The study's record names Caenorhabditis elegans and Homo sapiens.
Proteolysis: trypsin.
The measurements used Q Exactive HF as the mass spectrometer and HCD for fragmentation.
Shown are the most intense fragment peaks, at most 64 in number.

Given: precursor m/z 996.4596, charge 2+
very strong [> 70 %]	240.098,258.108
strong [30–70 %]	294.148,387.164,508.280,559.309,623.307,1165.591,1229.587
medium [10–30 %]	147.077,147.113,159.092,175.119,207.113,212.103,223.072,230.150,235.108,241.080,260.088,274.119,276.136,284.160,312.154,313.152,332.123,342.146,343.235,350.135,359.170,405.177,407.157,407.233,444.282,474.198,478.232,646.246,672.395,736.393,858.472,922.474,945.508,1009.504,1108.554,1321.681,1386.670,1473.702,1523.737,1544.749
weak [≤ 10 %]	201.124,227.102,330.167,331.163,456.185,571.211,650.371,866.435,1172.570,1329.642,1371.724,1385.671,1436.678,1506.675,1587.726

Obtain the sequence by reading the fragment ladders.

The neutral mass calculated from the precursor m/z 996.4596 and charge 2+ is 1990.905 Da.

Take water plus a proton (19.018) as the start and read the y series from the C-terminus:
y1 147.113: +128.095 = K
y2 294.148: +147.035 = M(+15.99)
y3 407.233: +113.085 = L/I
y4 508.280: +101.047 = T
y5 623.307: +115.027 = D
y6 736.393: +113.086 = L/I
y7 922.474: +186.081 = W
y8 1009.504: +87.030 = S
y9 1172.570: +163.066 = Y
y10 1229.587: +57.017 = G
y(n) 1385.671: +156.084 = a gap that fits R, or G + V (order open)
y(n) 1587.726: +202.055 = a gap that fits D + S (order open)
Delta (MH+ - last y): 404.19 = a gap that this step does not resolve

b ladder as read from the N-terminus, with a proton (1.007) as the base:
b2 258.108: +257.101 = a gap that fits A + W, or C(+57.02) + P, or E + Q (order open)
b3 405.177: +147.069 = F

Partial sequence: (257.101 Da)F(202.055 Da)(156.084 Da)GYSWLDTLM[Oxidation]K. Any L could be I.

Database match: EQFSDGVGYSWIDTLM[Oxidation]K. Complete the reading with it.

EQ accounts for the 257.101 gap (calc. 257.101).
SD accounts for the 202.055 gap (calc. 202.059).
GV accounts for the 156.084 gap (calc. 156.090).
The whole peptide comes to 1990.898 Da, against 1990.905 measured.

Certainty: 99%
Matched peaks: [(147.113, "y1"), (159.092, "imm W"), (207.113, "internal FS-CO"), (230.150, "y2-CH4SO"), (235.108, "internal FS"), (240.098, "b2-H2O"), (241.080, "b2-NH3"), (258.108, "b2"), (260.088, "internal SDG"), (274.119, "internal SW"), (276.136, "y2-H2O"), (294.148, "y2"), (312.154, "internal IDT-H2O"), (330.167, "internal IDT"), (332.123, "internal FSD-H2O"), (343.235, "y3-CH4SO"), (350.135, "internal FSD"), (387.164, "b3-H2O"), (405.177, "b3"), (407.157, "internal FSDG"), (407.233, "y3"), (444.282, "y4-CH4SO"), (474.198, "b4-H2O"), (508.280, "y4"), (559.309, "y5-CH4SO"), (623.307, "y5"), (646.246, "b6-H2O"), (672.395, "y6-CH4SO"), (736.393, "y6"), (858.472, "y7-CH4SO"), (922.474, "y7"), (945.508, "y8-CH4SO"), (1009.504, "y8"), (1165.591, "y10-CH4SO"), (1172.570, "y9"), (1229.587, "y10"), (1321.681, "y12-CH4SO"), (1385.671, "y12"), (1523.737, "y14-CH4SO"), (1587.726, "y14")]